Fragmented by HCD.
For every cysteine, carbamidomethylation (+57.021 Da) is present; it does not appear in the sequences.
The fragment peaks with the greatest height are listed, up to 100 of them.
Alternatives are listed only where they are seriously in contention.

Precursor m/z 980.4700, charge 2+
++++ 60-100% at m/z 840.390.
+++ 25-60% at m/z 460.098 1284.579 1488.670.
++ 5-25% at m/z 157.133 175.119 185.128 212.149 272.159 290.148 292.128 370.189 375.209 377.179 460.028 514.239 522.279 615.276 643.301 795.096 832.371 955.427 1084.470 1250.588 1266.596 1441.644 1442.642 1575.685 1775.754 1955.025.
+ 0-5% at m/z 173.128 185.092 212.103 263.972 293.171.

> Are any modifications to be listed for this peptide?
Yes. Mods: deamidation on N17.

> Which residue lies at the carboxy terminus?
Residue: arginine (R).

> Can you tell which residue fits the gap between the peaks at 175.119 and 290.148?
The observed gap, 115.029, agrees with the residue mass of asparagine (N) with deamidation, 115.027.

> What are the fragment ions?
175.119 -> y1 +R, 290.148 -> y2 +N[+0.9840], 377.179 -> y3 +S, 514.239 -> y4 +H, 615.276 -> y5 +T, 840.390 -> y7 +PQ, 955.427 -> y8 +D, 1084.470 -> y9 +E, 1284.579 -> y11 +SL, 1488.670 -> y13 +GF, 1575.685 -> y14 +S, 185.128 -> b2 +AL, 157.133 -> a2, 292.128 -> int SGF

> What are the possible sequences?
ALLSSGFSLEDPQTHSN[+0.9840]R
Estimated probability: 0.98
Other candidates: none close

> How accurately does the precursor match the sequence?
Calculation gives m/z 980.4740, hence an error of -4.0 ppm.

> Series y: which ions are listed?
y1, y2, y3, y4, y5, y7, y8, y9, y11, y13 and y14.